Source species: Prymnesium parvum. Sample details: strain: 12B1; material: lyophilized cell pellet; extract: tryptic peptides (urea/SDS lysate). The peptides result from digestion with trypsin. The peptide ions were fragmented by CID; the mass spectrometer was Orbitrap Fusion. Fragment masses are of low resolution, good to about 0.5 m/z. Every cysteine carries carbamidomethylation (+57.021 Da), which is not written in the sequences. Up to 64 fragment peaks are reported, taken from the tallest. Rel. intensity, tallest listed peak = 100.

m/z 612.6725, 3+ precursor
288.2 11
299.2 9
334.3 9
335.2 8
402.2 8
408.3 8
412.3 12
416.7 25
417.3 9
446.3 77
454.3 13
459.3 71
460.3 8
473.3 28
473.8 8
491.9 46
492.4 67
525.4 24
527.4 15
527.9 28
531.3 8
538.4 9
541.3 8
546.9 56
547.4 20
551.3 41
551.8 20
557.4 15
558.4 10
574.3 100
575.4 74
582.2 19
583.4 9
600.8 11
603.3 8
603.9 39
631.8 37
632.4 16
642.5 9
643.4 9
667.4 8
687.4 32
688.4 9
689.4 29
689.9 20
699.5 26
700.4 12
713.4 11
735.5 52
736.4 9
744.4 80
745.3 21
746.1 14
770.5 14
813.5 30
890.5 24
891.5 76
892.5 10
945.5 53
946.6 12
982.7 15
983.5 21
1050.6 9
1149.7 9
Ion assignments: y2 +IR 288.2 | y3 +N 402.2 | y4 +G 459.3 | y5 +D 574.3 | y6 +I 687.4 | y7 +G 744.4 | y8 +F 891.5 | y8++ 446.3 | y10++ +PI 551.3 | y11++ +V 600.8 | b7 735.5 | b8++ +P 416.7 | b9 +I 945.5 | b9++ 473.3 | b10++ +F 546.9 | b11 +G 1149.7 | b12++ +I 631.8 | b13++ +D 689.4 | y4 isotope 460.3 | y6 isotope 688.4 | b7 isotope 736.4 | y7 isotope 745.3 | y8 isotope 892.5 | b9 isotope 946.6
Peptide candidates:
  VIHTANVPIFGIDGNIR (0.99)
Modified residues: none
Molecular formula: C83H134N24O23
Error: -5.3 ppm
Explained intensity: 54%
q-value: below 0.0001
Source protein: histidine kinase (AB1Y20_010447, A0AB34IPK4)
Position in protein: 340-356
Taxon: Prymnesium parvum
Neutral mass: 1834.996 Da